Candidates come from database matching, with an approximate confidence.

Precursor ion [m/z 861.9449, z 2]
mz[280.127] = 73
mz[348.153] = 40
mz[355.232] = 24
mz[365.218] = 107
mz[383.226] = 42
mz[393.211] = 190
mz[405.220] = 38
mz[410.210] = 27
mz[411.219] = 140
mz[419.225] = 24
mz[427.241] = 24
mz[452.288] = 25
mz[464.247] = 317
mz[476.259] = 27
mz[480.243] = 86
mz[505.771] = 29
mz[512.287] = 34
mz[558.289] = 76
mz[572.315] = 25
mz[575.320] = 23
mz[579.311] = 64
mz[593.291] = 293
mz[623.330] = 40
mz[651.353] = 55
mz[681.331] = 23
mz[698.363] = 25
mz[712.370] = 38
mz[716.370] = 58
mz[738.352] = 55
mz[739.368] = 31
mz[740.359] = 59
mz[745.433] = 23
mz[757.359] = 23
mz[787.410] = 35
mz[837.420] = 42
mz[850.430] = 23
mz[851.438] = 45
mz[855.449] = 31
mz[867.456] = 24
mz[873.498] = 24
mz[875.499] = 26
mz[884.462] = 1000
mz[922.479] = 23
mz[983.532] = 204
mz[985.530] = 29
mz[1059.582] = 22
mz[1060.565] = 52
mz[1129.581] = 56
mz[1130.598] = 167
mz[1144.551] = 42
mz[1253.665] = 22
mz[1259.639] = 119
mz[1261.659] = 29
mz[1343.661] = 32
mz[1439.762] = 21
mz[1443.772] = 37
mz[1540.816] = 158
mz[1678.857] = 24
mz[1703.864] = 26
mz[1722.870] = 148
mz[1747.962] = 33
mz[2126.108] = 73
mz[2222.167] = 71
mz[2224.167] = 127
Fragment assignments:
m/z 280.127: b3
m/z 348.153: internal-AEF
m/z 365.218: a4
m/z 393.211: b4
m/z 464.247: b5
m/z 476.259: internal-PAHVA
m/z 480.243: y4
m/z 558.289: internal-PLAEF
m/z 579.311: y5
m/z 593.291: b6
m/z 623.330: internal-PAHVAF
m/z 698.363: y6-H2O
m/z 716.370: y6
m/z 740.359: b7
m/z 787.410: y7
m/z 884.462: y8
m/z 983.532: y9
m/z 1130.598: y10
m/z 1259.639: y11
m/z 1443.772: y13
m/z 1540.816: y14
m/z 1722.870: parent
Top hit: [-17.0265]-QAPLAEFVPAHVAFDK
Assignment confidence: near certain, 99%
Runners-up: none in contention
Modifications: cyclisation to pyroglutamate on the N-terminus
Molecular formula: C82H119N19O22
Matched intensity: 67%
Bonds covered: 11 of 15
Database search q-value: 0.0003
Taxon: Mus musculus
Neutral mass: 1721.875 Da
Order not fixed by the main ion series: Q1-A2, A13-K16

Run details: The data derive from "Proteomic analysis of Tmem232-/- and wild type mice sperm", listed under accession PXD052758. Organism: Mus musculus. Conditions of this sample: material: sperm from caudal epididymis; time: 8 weeks old; multiplexed genotypes: Tmem232 knockout and wild type. For digestion, trypsin was used. Which instrument? timsTOF Pro. Where isotope peaks gave a fragment's charge, it was converted to its singly charged m/z.